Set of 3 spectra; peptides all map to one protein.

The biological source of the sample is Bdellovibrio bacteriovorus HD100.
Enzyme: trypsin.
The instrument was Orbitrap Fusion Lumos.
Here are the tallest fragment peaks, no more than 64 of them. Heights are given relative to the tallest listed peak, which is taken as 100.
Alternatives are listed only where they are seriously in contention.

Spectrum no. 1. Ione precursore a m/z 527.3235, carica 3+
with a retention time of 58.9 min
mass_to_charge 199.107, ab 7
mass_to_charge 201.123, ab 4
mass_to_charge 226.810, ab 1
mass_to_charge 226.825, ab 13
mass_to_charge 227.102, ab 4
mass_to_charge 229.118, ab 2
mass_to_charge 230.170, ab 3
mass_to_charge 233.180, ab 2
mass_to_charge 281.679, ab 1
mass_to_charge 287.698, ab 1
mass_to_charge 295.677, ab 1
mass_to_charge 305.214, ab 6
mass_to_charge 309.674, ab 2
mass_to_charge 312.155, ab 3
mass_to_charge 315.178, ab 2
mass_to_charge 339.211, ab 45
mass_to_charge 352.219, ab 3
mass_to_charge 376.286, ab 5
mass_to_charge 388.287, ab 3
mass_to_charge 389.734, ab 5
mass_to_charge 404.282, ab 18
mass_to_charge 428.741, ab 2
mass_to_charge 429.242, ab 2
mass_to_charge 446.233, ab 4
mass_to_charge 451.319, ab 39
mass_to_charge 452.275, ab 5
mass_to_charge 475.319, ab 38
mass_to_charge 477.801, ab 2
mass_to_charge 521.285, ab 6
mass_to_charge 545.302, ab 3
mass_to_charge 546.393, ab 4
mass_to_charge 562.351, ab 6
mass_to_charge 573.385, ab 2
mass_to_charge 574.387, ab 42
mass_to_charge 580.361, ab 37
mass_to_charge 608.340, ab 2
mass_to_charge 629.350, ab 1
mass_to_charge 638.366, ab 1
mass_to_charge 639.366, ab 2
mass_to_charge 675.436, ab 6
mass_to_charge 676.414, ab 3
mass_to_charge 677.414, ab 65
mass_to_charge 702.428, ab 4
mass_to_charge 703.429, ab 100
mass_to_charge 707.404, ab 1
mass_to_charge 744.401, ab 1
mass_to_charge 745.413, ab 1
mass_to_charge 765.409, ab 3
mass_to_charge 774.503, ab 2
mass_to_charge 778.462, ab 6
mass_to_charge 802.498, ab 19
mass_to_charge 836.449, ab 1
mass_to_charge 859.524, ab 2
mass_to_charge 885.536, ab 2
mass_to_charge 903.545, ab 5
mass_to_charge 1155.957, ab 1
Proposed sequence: [+304.2071]-VAVEVTPEK[+304.2071]
Estimated confidence: secure
Ion assignments: 451.319 (y1), 580.361 (y2), 677.414 (y3), 339.211 (y3++), 778.462 (y4), 389.734 (y4++), 404.282 (b1), 475.319 (b2), 574.387 (b3), 703.429 (b4), 802.498 (b5), 903.545 (b6), 562.351 (y2-H2O), 281.679 (y2-H2O++), 859.524 (y5-H2O), 885.536 (b6-H2O), 376.286 (a1), 546.393 (a3), 675.436 (a4), 774.503 (a5), 199.107 (internal TP), 201.123 (internal VT), 227.102 (internal PE), 229.118 (internal VE), 305.214 (intact tag)

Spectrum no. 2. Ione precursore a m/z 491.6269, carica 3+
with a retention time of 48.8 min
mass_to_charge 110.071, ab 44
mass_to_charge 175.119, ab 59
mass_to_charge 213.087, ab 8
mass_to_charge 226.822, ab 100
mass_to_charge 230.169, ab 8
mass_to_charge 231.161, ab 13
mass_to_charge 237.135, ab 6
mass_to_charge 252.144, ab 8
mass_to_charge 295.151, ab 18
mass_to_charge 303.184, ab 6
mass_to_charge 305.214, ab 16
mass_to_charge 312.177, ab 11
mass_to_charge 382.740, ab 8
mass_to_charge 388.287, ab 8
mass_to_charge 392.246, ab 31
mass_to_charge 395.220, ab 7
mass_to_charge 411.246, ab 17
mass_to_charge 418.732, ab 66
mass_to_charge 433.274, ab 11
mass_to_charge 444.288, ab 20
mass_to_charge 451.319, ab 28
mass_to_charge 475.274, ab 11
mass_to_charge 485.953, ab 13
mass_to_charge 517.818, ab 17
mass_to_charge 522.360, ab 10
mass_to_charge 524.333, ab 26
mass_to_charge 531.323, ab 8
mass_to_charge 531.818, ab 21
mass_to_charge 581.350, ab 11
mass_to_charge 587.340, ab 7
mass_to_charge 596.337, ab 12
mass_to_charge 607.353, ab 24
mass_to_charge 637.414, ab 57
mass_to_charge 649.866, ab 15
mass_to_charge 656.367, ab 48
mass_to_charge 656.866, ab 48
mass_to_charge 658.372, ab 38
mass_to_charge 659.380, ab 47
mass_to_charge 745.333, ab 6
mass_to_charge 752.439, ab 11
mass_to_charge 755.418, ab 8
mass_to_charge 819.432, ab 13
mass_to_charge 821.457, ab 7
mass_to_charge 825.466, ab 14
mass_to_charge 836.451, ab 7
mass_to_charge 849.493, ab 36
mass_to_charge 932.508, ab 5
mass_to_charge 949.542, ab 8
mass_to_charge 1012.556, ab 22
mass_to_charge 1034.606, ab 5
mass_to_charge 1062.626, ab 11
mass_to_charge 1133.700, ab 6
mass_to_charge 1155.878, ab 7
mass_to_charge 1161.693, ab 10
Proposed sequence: [+304.2071]-RYPDLIVHR
Estimated confidence: secure
Ion assignments: 175.119 (y1), 312.177 (y2), 411.246 (y3), 524.333 (y4), 637.414 (y5), 752.439 (y6), 849.493 (y7), 1012.556 (y8), 231.161 (b1++), 836.451 (b4), 418.732 (b4++), 949.542 (b5), 475.274 (b5++), 1062.626 (b6), 531.818 (b6++), 1161.693 (b7), 581.350 (b7++), 295.151 (y2-NH3), 607.353 (b2-NH3), 819.432 (b4-NH3), 932.508 (b5-NH3), 1133.700 (a7), 485.953 (precursor-NH3+++), 213.087 (internal PD), 237.135 (internal VH), 110.071 (imm H), 305.214 (intact tag)

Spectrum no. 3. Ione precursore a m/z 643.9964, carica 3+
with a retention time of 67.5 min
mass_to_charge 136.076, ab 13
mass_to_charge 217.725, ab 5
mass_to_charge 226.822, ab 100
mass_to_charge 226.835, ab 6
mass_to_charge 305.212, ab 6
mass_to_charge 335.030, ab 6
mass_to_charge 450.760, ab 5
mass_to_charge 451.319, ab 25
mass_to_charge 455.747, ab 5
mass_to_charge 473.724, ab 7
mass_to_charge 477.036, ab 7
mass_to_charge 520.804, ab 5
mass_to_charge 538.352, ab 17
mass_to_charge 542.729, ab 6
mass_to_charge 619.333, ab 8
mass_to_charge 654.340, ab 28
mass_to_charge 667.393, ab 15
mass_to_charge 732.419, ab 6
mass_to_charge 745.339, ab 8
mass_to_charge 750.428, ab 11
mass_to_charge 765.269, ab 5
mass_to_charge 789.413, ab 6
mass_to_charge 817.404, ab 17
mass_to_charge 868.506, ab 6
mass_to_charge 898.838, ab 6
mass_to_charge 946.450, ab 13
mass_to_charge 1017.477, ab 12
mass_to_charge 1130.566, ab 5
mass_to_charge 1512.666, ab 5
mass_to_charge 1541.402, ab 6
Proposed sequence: [+304.2071]-SDFYEAVM[+15.9949]ESK[+304.2071]
Estimated confidence: secure
Ion assignments: 451.319 (y1), 538.352 (y2), 667.393 (y3), 654.340 (b3), 817.404 (b4), 946.450 (b5), 1017.477 (b6), 750.428 (y4-CH4SO), 789.413 (a4), 136.076 (imm Y), 305.212 (intact tag)

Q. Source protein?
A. Ribonuclease R (vacB, Q6MQN7).

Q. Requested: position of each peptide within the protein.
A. VAVEVTPEK (47-55), SDFYEAVMESK (291-301), RYPDLIVHR (493-501).

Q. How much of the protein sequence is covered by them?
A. Sequence coverage is 3% (29 of 858 residues).